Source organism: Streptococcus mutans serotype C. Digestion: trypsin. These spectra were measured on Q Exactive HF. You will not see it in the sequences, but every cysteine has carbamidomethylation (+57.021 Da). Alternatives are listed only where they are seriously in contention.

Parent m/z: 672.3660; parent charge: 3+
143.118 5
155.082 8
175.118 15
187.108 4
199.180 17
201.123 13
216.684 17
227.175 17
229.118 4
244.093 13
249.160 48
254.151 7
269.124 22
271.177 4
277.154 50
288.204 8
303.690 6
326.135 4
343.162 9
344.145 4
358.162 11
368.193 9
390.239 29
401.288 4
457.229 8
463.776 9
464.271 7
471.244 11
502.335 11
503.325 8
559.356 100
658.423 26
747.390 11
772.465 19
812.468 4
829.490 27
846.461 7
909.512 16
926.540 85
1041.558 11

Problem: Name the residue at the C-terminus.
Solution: Arginine (R)

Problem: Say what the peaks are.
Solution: 175.12 -> y1 +R, 288.20 -> y2 +I, 401.29 -> y3 +I, 502.34 -> y4 +T, 559.36 -> y5 +G, 658.42 -> y6 +V, 772.47 -> y7 +N, 829.49 -> y8 +G, 926.54 -> y9 +P, 463.78 -> y9^2, 1041.56 -> y10 +D, 277.15 -> b2 +YL, 390.24 -> b3 +L, 503.33 -> b4 +L, 747.39 -> b6 +ED, 846.46 -> b7 +V, 271.18 -> y2-NH3, 812.47 -> y8-NH3, 909.51 -> y9-NH3, 249.16 -> a2, 155.08 -> int(PG), 199.18 -> int(LL-CO), 227.18 -> int(LL), 244.09 -> int(QD), 269.12 -> int(PGN), 326.14 -> int(EDV-H2O), 343.16 -> int(DVQ), 344.15 -> int(EDV), 358.16 -> int(LED), 368.19 -> int(PGNV), 457.23 -> int(LEDV), 471.24 -> int(LLED)

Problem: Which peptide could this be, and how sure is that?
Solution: YLLLEDVQDPGNVGTIIR [99%]

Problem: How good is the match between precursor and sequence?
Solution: Calculation gives m/z 672.3651, hence an error of +1.3 ppm.

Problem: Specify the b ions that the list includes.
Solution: b2, b3, b4, b6 and b7.

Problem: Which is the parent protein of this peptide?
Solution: RNA methyltransferase (IGS65_000165, A0AAX1K2E2), residues 104 to 121.

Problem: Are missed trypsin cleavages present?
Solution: It has none.